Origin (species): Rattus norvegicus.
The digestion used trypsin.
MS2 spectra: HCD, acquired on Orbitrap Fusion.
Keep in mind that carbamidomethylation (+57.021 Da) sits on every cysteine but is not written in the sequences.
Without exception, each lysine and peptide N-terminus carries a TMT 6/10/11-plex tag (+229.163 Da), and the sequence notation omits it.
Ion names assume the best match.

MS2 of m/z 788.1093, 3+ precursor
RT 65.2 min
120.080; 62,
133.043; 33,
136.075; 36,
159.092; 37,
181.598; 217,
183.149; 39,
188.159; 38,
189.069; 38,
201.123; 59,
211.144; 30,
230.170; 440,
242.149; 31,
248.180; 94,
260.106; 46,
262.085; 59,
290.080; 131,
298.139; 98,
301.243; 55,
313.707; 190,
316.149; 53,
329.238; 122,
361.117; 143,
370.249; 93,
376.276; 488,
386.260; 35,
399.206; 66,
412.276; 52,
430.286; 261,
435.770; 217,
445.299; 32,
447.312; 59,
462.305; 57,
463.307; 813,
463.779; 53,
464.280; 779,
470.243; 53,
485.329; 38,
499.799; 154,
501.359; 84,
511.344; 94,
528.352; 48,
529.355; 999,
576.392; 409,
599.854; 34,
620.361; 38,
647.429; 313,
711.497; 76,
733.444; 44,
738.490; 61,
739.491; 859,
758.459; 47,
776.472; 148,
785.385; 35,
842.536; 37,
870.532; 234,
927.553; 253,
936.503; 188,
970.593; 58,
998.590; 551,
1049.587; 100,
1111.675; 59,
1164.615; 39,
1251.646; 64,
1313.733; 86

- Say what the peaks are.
  133.043: Imm-C(cam)
183.149: internal-PL-CO
189.069: internal-MG
201.123: internal-TV
211.144: internal-PL
230.170: whole tag
242.149: internal-GAI
260.106: internal-MGA
262.085: internal-CE-CO
290.080: internal-CE
298.139: internal-ISD-H2O
301.243: a1
316.149: internal-ISD
329.238: b1
361.117: internal-CEA
376.276: y1
399.206: internal-PLMG
412.276: b2-H2O
430.286: b2
445.299: y2-H2O
463.307: y2
470.243: internal-PLMGA
501.359: a3
511.344: b3-H2O
529.355: b3
576.392: y3
647.429: y4
711.497: a5
739.491: b5
758.459: y5-H2O
776.472: y5
842.536: a6
870.532: b6
927.553: b7
936.503: y6
970.593: a8
998.590: b8
1049.587: y7
1111.675: b9
1164.615: y8
1251.646: y9
1313.733: b11

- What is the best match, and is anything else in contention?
  VTVPLMGAISDLCEALSK - 0.99

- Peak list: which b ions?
  b1, b2, b3, b5, b6, b7, b8, b9 and b11.

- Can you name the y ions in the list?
  y1, y2, y3, y4, y5, y6, y7, y8 and y9.

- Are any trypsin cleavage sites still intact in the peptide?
  None present.

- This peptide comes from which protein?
  Ubiquitin carboxyl-terminal hydrolase 4 (Usp4, B2GUZ1), residues 507 to 524.